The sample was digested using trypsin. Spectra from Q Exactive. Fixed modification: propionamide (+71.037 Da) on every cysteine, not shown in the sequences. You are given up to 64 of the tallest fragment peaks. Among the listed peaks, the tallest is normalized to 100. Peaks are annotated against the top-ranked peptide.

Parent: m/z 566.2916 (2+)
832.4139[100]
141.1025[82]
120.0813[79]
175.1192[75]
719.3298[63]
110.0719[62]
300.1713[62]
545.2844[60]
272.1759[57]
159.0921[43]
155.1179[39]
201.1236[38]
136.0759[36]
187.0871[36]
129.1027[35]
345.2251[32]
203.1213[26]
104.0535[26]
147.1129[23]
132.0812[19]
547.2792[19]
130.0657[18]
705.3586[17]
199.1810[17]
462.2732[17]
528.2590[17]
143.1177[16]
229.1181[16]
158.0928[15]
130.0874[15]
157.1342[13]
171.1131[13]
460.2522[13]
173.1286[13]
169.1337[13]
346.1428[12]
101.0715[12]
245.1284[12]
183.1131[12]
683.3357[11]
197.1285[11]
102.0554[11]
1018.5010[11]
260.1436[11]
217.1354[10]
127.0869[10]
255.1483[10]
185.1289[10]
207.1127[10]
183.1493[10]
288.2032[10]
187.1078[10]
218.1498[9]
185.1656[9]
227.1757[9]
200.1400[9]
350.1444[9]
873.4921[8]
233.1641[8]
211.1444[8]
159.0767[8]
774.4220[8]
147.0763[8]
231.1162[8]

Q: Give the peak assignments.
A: 175.1192 y1 | 545.2844 y4 | 719.3298 y5 | 832.4139 y6 | 1018.5010 y7 | 300.1713 b2 | 158.0928 y1-NH3 | 528.2590 y4-NH3 | 272.1759 a2 | 159.0921 imm. W

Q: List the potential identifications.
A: LWICPSWR
Confidence: 99%

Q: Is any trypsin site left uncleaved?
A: None present.

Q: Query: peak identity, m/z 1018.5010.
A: At m/z 1018.5010: y7, corresponding to the last 7 residues (WICPSWR), charge 1+.